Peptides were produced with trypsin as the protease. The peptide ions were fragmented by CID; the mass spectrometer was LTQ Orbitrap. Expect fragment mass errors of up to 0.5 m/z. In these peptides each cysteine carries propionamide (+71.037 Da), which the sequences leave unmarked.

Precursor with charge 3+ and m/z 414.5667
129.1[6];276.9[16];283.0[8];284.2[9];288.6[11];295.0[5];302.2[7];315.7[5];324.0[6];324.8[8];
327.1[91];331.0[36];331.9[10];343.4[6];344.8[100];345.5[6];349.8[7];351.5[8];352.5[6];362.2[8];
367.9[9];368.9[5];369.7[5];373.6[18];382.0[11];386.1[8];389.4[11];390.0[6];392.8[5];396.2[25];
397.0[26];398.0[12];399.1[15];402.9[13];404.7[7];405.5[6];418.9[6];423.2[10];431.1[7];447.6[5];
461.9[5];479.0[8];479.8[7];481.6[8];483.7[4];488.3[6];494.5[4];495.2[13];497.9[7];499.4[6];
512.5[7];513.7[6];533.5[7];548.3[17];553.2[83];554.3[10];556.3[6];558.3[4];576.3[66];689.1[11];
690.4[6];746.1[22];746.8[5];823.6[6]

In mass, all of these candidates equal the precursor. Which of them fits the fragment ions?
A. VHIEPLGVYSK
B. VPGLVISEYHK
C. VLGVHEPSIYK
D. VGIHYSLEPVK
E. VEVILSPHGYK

Answer A: VHIEPLGVYSK. Compare the matched b and y ions: 14 for A, 7 for B, 3 for C, 3 for D and 3 for E.

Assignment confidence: 95%
Interpreted peaks: 397.0 is y3, 553.2 is y5, 276.9 is y5++, 382.0 is y7++, 479.0 is b4, 576.3 is b5, 288.6 is b5++, 689.1 is b6, 344.8 is b6++, 746.1 is b7, 423.2 is b8++, 548.3 is b10++, 554.3 is y5 iso1